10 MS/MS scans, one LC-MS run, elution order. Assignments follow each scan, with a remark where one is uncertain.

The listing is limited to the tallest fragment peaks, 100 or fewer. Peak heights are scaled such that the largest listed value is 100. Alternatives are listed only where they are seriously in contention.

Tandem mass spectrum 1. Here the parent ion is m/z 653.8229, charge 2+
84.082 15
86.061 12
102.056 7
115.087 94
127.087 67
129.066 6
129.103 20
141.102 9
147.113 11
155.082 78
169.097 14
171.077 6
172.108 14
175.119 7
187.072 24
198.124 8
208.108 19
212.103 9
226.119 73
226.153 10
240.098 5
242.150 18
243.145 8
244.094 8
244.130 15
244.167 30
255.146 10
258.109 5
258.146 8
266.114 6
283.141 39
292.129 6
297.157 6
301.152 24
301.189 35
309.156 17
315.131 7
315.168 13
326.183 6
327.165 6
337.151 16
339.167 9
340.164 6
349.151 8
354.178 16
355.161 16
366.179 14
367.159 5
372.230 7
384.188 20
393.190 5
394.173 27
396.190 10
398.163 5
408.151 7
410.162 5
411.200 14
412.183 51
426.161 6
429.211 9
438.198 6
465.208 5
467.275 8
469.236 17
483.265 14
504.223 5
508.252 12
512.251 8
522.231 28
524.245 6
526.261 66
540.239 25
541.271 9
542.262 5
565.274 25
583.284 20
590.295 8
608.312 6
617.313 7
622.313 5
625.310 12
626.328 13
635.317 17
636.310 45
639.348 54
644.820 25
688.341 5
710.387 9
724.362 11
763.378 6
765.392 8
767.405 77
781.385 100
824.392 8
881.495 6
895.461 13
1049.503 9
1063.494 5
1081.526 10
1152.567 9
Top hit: GPAGEQGSPGPAGPK, probability 0.75
Peak identities: 84.082 is immonium K-NH3 | 102.056 is immonium E | 127.087 is a2 | 129.103 is y1-H2O | 147.113 is y1 | 155.082 is b2 | 198.124 is a3 | 208.108 is b3-H2O | 226.119 is b3 | 240.098 is int(AGE-H2O) | 244.167 is y2 | 255.146 is a4 | 258.109 is int(AGE) | 283.141 is b4 | 301.189 is y3 | 315.131 is int(GEQ) | 339.167 is int(SPGP) | 355.161 is int(PAGE) | 372.230 is y4 | 384.188 is a5 | 394.173 is b5-H2O | 412.183 is b5 | 512.251 is a6 | 522.231 is b6-H2O | 540.239 is b6 | 541.271 is y12^2+ | 625.310 is y14^2+ | 644.820 is p-H2O^2+ | 710.387 is y8 | 767.405 is y9 | 895.461 is y10 | 1063.494 is b13 | 1081.526 is y12 | 1152.567 is y13

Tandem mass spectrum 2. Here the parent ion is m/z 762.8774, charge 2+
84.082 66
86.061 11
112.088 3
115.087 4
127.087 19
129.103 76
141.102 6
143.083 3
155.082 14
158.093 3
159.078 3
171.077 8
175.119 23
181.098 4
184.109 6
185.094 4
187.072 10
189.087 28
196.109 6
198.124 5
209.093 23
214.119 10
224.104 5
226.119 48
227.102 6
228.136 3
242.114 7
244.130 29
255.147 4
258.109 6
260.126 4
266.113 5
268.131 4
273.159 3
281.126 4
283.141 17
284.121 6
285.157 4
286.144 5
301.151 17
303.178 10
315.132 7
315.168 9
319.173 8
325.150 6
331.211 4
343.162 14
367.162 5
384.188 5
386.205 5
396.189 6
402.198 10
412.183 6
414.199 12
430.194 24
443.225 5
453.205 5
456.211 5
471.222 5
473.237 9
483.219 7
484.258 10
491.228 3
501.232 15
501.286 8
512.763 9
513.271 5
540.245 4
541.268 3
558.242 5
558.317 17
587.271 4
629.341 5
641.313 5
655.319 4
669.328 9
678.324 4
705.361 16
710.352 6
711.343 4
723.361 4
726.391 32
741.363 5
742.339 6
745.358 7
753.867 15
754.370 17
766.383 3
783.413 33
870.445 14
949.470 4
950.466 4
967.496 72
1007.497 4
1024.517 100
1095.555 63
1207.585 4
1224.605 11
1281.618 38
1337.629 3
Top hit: DKGEAGPSGPAGPTGAR, probability 0.99
Peak identities: 84.082 is immonium K-NH3 | 112.088 is immonium R-NH3 | 127.087 is int(GP-CO) | 155.082 is int(GP) | 158.093 is y1-NH3 | 159.078 is int(TG) | 175.119 is y1 | 185.094 is int(PS) | 187.072 is int(GE) | 224.104 is int(GPS-H2O) | 226.119 is b2-H2O | 227.102 is b2-NH3 | 242.114 is int(GPS) | 244.130 is b2 | 258.109 is int(GEA) | 273.159 is a3 | 283.141 is b3-H2O | 284.121 is b3-NH3 | 301.151 is b3 | 303.178 is y3 | 315.132 is int(GEAG) | 315.168 is int(KGE) | 386.205 is int(KGEA) | 402.198 is a4 | 412.183 is b4-H2O | 430.194 is b4 | 473.237 is a5 | 483.219 is b5-H2O | 501.232 is b5 | 512.763 is y12^2+ | 540.245 is b6-H2O | 541.268 is y6-NH3 | 629.341 is y7 | 641.313 is y15^2+ | 705.361 is y16^2+ | 726.391 is y8 | 742.339 is b8 | 753.867 is p-H2O^2+ | 754.370 is p-H2O^2+ M+1 | 766.383 is y9-NH3 | 783.413 is y9 | 870.445 is y10 | 950.466 is y11-NH3 | 967.496 is y11 | 1007.497 is y12-NH3 | 1024.517 is y12 | 1095.555 is y13 | 1224.605 is y14 | 1281.618 is y15

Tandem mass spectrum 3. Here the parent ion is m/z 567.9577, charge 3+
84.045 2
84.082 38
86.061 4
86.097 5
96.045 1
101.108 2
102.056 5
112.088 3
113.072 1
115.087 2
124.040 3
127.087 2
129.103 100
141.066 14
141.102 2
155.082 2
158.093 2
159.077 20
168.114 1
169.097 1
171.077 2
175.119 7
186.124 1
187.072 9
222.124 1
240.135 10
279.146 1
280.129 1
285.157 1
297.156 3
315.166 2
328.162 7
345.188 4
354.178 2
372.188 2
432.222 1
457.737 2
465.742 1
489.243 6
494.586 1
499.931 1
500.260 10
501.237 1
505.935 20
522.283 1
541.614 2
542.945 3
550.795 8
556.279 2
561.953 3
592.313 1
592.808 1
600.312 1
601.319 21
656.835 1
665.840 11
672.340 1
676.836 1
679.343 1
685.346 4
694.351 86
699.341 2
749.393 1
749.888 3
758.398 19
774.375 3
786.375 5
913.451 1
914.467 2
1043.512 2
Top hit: GEKGETGLRGDIGSP(+15.99)GR, probability 0.75
Peak identities: 84.045 is immonium E-H2O | 84.082 is immonium K-NH3 | 86.097 is immonium L/I | 101.108 is immonium K | 102.056 is immonium E | 112.088 is immonium R-NH3 | 158.093 is y1-NH3 | 159.077 is a2 | 171.077 is int(P(+15.99)G) | 175.119 is y1 | 186.124 is int(KG) | 187.072 is b2 | 297.156 is b3-H2O | 315.166 is b3 | 328.162 is y3-NH3 | 345.188 is y3 | 354.178 is b4-H2O | 372.188 is b4 | 432.222 is y4 | 465.742 is y9^2+ | 489.243 is y5 | 505.935 is y15^3+ | 522.283 is y10^2+ | 550.795 is y11^2+ | 561.953 is p-H2O^3+ | 592.313 is y12-H2O^2+ | 592.808 is y12-NH3^2+ | 601.319 is y12^2+ | 656.835 is y13-H2O^2+ | 665.840 is y13^2+ | 679.343 is b14^2+ | 685.346 is y14-H2O^2+ | 694.351 is y14^2+ | 699.341 is y7-H2O | 749.393 is y15-H2O^2+ | 749.888 is y15-NH3^2+ | 758.398 is y15^2+ | 774.375 is y8 | 913.451 is y9-NH3

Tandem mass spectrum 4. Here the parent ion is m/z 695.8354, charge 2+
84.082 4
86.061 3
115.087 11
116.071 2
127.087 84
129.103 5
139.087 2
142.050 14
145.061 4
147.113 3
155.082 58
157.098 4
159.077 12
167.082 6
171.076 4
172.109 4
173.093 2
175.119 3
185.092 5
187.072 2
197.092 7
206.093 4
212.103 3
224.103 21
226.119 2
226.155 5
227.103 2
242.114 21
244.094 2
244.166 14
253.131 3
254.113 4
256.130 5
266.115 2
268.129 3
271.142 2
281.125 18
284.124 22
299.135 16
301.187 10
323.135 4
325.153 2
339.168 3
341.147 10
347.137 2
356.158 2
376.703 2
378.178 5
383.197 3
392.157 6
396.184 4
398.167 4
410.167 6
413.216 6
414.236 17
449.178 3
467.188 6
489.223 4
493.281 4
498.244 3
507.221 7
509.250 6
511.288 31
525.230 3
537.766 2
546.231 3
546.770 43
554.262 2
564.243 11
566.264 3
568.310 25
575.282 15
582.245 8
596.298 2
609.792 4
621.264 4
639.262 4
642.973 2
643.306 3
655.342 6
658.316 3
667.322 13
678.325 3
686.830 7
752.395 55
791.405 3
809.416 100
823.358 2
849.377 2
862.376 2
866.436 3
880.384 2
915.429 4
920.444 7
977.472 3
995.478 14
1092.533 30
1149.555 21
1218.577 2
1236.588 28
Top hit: none found

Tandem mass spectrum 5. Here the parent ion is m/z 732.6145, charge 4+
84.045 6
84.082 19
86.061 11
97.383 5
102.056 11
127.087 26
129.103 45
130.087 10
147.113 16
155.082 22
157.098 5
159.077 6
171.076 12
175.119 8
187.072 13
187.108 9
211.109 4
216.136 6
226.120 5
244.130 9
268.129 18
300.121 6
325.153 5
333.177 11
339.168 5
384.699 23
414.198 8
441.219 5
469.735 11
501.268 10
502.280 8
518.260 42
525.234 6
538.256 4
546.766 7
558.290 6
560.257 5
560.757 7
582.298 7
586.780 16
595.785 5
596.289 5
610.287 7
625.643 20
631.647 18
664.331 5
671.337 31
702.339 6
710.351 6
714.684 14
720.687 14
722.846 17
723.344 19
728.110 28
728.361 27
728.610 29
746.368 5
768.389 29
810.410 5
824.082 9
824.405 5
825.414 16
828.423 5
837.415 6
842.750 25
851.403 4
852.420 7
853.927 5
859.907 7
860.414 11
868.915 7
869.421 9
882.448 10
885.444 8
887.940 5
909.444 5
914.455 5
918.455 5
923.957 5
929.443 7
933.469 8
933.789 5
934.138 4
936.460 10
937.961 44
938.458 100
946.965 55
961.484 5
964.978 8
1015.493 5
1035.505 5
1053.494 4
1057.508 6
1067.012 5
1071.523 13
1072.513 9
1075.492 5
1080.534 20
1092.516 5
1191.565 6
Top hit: EGSKGPRGETGPAGRP(+15.99)GEVGPP(+15.99)GPP(+15.99)GPAGEK, probability 0.70
Peak identities: 84.045 is immonium E-H2O | 84.082 is immonium K-NH3 | 102.056 is a1 | 127.087 is int(GP-CO) | 129.103 is y1-H2O | 130.087 is y1-NH3 | 147.113 is y1 | 155.082 is int(GP) | 157.098 is int(VG) | 159.077 is a2 | 171.076 is int(P(+15.99)G) | 187.072 is b2 | 211.109 is int(PP(+15.99)) | 216.136 is int(SK) | 226.120 is int(GPA) | 268.129 is int(GPP(+15.99)) | 300.121 is int(P(+15.99)GE) | 325.153 is int(GPP(+15.99)G) | 333.177 is y3 | 339.168 is int(P(+15.99)GPA) | 384.699 is y8^2+ | 469.735 is y10^2+ | 501.268 is y5 | 518.260 is y11^2+ | 525.234 is int(P(+15.99)GPAGE) | 538.256 is b6-H2O | 546.766 is y12^2+ | 558.290 is y6 | 631.647 is b20^3+ | 671.337 is y7 | 710.351 is b15-H2O^2+ | 720.687 is b23^3+ | 728.110 is p-H2O^4+ | 728.361 is p-NH3^4+ | 728.610 is p-NH3^4+ M+1 | 768.389 is y8 | 825.414 is y9 | 842.750 is y27^3+ | 852.420 is y18^2+ | 859.907 is b18-H2O^2+ | 860.414 is b18-NH3^2+ | 868.915 is b18^2+ | 869.421 is b18^2+ M+1 | 885.444 is y28^3+ | 887.940 is y19^2+ | 909.444 is b19-H2O^2+ | 914.455 is y29^3+ | 918.455 is b19^2+ | 933.469 is y30^3+ | 936.460 is y20^2+ | 937.961 is b20-H2O^2+ | 938.458 is y10 | 946.965 is b20^2+ | 964.978 is y21^2+ | 1015.493 is y22^2+ | 1035.505 is y11 | 1071.523 is b23-H2O^2+ | 1075.492 is y12-NH3 | 1080.534 is b23^2+ | 1092.516 is y12

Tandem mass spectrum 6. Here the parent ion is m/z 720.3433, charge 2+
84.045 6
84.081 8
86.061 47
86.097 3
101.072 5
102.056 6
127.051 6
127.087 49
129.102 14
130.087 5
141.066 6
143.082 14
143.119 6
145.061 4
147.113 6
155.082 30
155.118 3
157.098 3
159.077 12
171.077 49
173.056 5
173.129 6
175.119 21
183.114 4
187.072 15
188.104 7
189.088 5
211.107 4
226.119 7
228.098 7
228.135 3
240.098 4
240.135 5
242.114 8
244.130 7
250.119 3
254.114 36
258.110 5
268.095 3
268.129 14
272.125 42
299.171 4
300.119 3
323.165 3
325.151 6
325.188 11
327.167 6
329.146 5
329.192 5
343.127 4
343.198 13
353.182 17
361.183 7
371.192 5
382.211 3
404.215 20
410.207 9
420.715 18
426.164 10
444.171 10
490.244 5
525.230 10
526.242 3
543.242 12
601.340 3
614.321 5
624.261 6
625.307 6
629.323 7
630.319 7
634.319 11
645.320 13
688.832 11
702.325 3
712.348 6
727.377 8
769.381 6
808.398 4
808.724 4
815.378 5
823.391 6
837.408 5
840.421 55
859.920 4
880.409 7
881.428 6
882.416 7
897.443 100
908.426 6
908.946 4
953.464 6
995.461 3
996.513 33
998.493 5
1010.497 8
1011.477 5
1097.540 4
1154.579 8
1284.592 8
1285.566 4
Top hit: GDP(+15.99)GTVGP(+15.99)P(+15.99)GPVGER, probability 0.60; alternatively GDP(+15.99)GTVGP(+15.99)PGP(+15.99)VGER, probability 0.10; alternatively GDP(+15.99)GTVGPP(+15.99)GP(+15.99)VGER, probability 0.05
The doubt is over which residue is modified.
Peak identities for the first candidate: 84.045 is immonium E-H2O | 102.056 is immonium E | 145.061 is a2 | 173.056 is b2 | 175.119 is y1 | 254.114 is int(P(+15.99)GT-H2O) | 258.110 is a3 | 268.095 is b3-H2O | 268.129 is int(P(+15.99)GP) | 272.125 is int(P(+15.99)GT) | 343.127 is b4 | 361.183 is y3 | 371.192 is int(P(+15.99)GTV) | 420.715 is y8^2+ | 426.164 is b5-H2O | 444.171 is b5 | 490.244 is y10-NH3^2+ | 525.230 is b6-H2O | 543.242 is b6 | 614.321 is y6 | 625.307 is y13-H2O^2+ | 634.319 is y13^2+ | 727.377 is y7 | 823.391 is y8-NH3 | 840.421 is y8 | 897.443 is y9 | 996.513 is y10 | 1154.579 is y12

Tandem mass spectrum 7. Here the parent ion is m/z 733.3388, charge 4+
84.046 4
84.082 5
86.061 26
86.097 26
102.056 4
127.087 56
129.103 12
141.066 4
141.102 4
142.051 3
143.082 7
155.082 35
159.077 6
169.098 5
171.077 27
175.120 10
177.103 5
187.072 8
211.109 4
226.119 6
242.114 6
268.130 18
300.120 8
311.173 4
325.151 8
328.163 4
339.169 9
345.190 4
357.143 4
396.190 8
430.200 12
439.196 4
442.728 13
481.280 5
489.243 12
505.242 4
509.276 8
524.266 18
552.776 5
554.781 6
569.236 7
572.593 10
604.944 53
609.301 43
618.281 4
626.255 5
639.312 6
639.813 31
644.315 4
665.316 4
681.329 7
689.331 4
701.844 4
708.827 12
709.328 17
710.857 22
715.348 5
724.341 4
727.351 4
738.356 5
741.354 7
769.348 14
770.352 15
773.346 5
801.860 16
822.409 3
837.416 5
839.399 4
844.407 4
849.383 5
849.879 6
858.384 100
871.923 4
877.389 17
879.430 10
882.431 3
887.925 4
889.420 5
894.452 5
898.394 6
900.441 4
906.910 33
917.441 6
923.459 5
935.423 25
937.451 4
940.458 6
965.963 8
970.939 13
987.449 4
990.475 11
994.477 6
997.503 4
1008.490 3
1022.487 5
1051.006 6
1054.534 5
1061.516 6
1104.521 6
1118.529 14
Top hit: GPP(+15.99)GPM(+15.99)GPPGLAGPP(+15.99)GESGREGAP(+15.99)GAEGSP(+15.99)GR, probability 0.40; alternatively GPP(+15.99)GP(+15.99)MGPPGLAGPP(+15.99)GESGREGAP(+15.99)GAEGSP(+15.99)GR, probability 0.25; alternatively GPP(+15.99)GPMGPP(+15.99)GLAGPP(+15.99)GESGREGAP(+15.99)GAEGSP(+15.99)GR, probability 0.05
The doubt is over which residue is modified.
Peak identities for the first candidate: 84.046 is immonium E-H2O | 86.097 is immonium L/I | 102.056 is immonium E | 127.087 is a2 | 143.082 is int(P(+15.99)G-CO) | 155.082 is b2 | 159.077 is int(GE-CO) | 171.077 is int(P(+15.99)G) | 175.120 is y1 | 187.072 is int(GE) | 211.109 is int(PP(+15.99)) | 226.119 is int(AGP) | 242.114 is int(GAP(+15.99)) | 268.130 is b3 | 300.120 is int(P(+15.99)GE) | 325.151 is b4 | 328.163 is y3-NH3 | 339.169 is int(AGPP(+15.99)) | 345.190 is y3 | 430.200 is y9^2+ | 489.243 is y5 | 505.242 is b6-CH4SO | 569.236 is b6 | 572.593 is y18^3+ | 604.944 is y19^3+ | 618.281 is y6 | 626.255 is b7 | 665.316 is y14^2+ | 708.827 is y15^2+ | 709.328 is y15^2+ M+1 | 773.346 is y16^2+ | 801.860 is y17^2+ | 849.383 is y18-H2O^2+ | 849.879 is y18-NH3^2+ | 858.384 is y18^2+ | 877.389 is b10 | 898.394 is y19-NH3^2+ | 906.910 is y19^2+ | 935.423 is y20^2+ | 970.939 is y21^2+ | 987.449 is y11 | 990.475 is b11 | 1054.534 is b13-CH4SO | 1061.516 is b12 | 1104.521 is y24^2+ | 1118.529 is b13

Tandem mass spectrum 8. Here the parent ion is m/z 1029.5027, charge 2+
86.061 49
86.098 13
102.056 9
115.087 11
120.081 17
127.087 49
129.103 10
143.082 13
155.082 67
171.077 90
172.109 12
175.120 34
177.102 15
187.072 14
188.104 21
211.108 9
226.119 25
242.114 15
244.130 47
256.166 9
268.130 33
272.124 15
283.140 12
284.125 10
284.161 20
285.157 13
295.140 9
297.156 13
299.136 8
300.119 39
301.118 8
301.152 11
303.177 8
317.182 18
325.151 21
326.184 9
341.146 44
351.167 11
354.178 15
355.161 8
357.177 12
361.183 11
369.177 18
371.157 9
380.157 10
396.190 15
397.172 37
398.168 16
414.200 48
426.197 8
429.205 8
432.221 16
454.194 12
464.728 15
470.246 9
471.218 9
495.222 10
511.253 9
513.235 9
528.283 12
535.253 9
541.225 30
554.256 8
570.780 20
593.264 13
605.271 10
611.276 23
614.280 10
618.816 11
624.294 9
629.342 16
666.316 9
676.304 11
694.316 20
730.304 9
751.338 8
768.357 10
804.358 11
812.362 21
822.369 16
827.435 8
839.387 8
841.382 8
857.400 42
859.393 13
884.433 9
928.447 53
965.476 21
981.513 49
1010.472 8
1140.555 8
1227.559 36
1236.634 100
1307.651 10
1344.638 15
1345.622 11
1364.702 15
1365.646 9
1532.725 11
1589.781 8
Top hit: GAPGADGPAGAPGTPGPQGIAGQ(+0.98)R, probability 0.90
Peak identities: 86.098 is immonium L/I | 175.120 is y1 | 226.119 is b3 | 283.140 is b4 | 297.156 is int(APGA) | 326.184 is a5 | 341.146 is int(PGAD) | 354.178 is b5 | 361.183 is y3 | 398.168 is int(PGADG) | 432.221 is y4 | 495.222 is int(PGADGP) | 528.283 is y5-NH3 | 605.271 is b8-H2O | 618.816 is y13^2+ | 676.304 is b9-H2O | 694.316 is b9 | 751.338 is b10 | 804.358 is b11-H2O | 822.369 is b11 | 827.435 is y8 | 965.476 is y22^2+ | 981.513 is y10 | 1236.634 is y13 | 1364.702 is y15

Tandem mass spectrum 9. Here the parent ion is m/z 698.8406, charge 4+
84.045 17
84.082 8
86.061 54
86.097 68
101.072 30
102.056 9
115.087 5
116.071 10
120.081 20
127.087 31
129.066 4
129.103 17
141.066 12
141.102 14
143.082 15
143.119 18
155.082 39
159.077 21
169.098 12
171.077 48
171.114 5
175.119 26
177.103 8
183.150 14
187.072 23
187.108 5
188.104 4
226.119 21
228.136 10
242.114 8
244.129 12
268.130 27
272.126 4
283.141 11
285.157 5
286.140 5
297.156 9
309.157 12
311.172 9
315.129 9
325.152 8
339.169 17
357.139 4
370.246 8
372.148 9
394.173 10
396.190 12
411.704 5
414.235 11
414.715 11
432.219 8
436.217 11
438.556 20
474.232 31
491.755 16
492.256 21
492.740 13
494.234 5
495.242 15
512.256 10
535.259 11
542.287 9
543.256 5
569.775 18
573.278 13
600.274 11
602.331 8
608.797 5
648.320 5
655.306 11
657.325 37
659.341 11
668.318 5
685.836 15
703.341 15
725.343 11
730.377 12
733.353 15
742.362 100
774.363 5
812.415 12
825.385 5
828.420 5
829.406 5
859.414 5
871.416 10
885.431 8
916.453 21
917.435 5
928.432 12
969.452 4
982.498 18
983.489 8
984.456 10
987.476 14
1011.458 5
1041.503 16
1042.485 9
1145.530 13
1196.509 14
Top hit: GEQGPAGPP(+15.99)GFQGLP(+15.99)GPAGTAGEAGKP(+15.99)GER, probability 0.65
Peak identities: 84.045 is immonium E-H2O | 84.082 is immonium K-NH3 | 86.097 is immonium L/I | 101.072 is immonium Q | 102.056 is immonium E | 120.081 is immonium F | 159.077 is a2 | 175.119 is y1 | 187.072 is b2 | 226.119 is int(GPA) | 244.129 is y7^3+ | 268.130 is int(GPP(+15.99)) | 283.141 is int(QGP) | 315.129 is b3 | 325.152 is int(GPP(+15.99)G) | 339.169 is int(AGPP(+15.99)) | 372.148 is b4 | 396.190 is int(P(+15.99)GPAG) | 436.217 is int(PAGPP(+15.99)) | 438.556 is y14^3+ | 474.232 is y4 | 495.242 is y16^3+ | 543.256 is int(PP(+15.99)GFQ) | 573.278 is y12^2+ | 600.274 is int(PP(+15.99)GFQG) | 602.331 is y5 | 608.797 is y13^2+ | 648.320 is y14-H2O^2+ | 657.325 is y14^2+ | 659.341 is y6 | 685.836 is y15^2+ | 730.377 is y7 | 733.353 is y16-H2O^2+ | 742.362 is y16^2+ | 859.414 is y8 | 916.453 is y9 | 987.476 is y10 | 1011.458 is b11 | 1041.503 is y22-NH3^2+

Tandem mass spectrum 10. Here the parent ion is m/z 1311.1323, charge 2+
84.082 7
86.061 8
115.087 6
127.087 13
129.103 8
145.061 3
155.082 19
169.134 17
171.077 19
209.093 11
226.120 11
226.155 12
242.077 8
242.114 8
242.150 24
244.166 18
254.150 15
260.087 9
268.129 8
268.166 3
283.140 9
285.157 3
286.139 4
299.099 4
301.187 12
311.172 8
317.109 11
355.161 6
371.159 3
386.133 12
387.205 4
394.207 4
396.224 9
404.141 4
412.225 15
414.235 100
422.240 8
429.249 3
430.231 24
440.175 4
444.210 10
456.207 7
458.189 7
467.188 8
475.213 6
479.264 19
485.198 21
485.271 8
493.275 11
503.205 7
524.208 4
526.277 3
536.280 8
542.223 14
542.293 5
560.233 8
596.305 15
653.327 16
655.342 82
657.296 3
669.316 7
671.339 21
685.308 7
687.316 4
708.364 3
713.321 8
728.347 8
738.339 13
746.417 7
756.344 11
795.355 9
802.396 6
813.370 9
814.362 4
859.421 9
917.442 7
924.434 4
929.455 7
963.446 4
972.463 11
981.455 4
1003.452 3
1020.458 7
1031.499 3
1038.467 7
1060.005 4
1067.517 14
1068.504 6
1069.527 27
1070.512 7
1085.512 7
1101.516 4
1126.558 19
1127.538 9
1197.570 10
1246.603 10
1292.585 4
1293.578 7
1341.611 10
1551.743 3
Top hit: GSDGSVGPVGP(+15.99)AGP(+15.99)IGSAGPP(+15.99)GFP(+15.99)GAP(+15.99)GPK, probability 0.45; alternatively GSDGSVGPVGPAGP(+15.99)IGSAGP(+15.99)P(+15.99)GFP(+15.99)GAP(+15.99)GPK, probability 0.30
The doubt is over which residue is modified.
Peak identities for the first candidate: 84.082 is immonium K-NH3 | 127.087 is int(GP-CO) | 129.103 is y1-H2O | 145.061 is b2 | 155.082 is int(GP) | 171.077 is int(GP(+15.99)) | 226.120 is int(AGP) | 226.155 is y2-H2O | 242.077 is b3-H2O | 242.114 is int(GP(+15.99)A) | 244.166 is y2 | 254.150 is int(VGP) | 260.087 is b3 | 268.129 is int(GPP(+15.99)) | 299.099 is b4-H2O | 301.187 is y3 | 311.172 is int(GPVG) | 317.109 is b4 | 355.161 is int(P(+15.99)AGP(+15.99)) | 386.133 is b5-H2O | 396.224 is y4-H2O | 404.141 is b5 | 414.235 is y4 | 475.213 is a6 | 485.198 is b6-H2O | 485.271 is y5 | 503.205 is b6 | 542.223 is b7-H2O | 542.293 is y6 | 560.233 is b7 | 655.342 is y7 | 657.296 is b8 | 671.339 is y15^2+ | 738.339 is b9-H2O | 756.344 is b9 | 795.355 is b10-H2O | 802.396 is y8 | 813.370 is b10 | 859.421 is y9 | 924.434 is y21-H2O^2+ | 972.463 is y10 | 1031.499 is y23^2+ | 1060.005 is y24^2+ | 1069.527 is y11 | 1126.558 is y12 | 1197.570 is y13

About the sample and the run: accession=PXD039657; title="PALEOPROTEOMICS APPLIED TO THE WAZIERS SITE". Ancient mammalian bones (about 130,000–120,000 years old, late Chibanian/early Upper Pleistocene) from an archaeological site with Neanderthal traces were analysed by proteomics to identify taxa from small samples. Collagen I peptides were matched to modern sequences by homology for taxonomic classification. Sample conditions: material: ancient bone (Pleistocene); extract: eFASP tryptic digest. Proteolytic enzyme: trypsin. Data were collected on Q Exactive Plus.